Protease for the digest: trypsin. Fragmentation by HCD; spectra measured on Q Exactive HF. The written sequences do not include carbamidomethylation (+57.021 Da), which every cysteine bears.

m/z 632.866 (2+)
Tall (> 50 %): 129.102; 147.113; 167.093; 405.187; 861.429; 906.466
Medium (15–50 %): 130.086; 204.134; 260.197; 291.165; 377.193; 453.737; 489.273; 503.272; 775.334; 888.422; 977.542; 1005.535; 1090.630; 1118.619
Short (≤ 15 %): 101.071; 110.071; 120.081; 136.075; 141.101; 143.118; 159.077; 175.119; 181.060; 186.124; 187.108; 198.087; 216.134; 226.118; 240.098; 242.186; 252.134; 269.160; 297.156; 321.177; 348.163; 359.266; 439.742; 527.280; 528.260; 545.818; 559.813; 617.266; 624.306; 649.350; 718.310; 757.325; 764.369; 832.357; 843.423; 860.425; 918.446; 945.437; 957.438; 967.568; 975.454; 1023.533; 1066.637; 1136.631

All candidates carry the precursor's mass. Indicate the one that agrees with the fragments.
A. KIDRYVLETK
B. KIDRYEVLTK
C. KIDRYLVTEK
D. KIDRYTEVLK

D fits best. Count of matched b and y ions: 6 for A, 6 for B, 6 for C and 11 for D.

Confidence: 99%
Explained peaks:
y1-18 129.102
y1 147.113
b7 906.466
b8 1005.535
y1-17 130.086
y2 260.197
b8^2+ 503.272
b9 1118.619
b7^2+ 453.737
a9 1090.630
a8 977.542
immonium Y 136.075
y9 1136.631
b2 242.186
y3 359.266
b9^2+ 559.813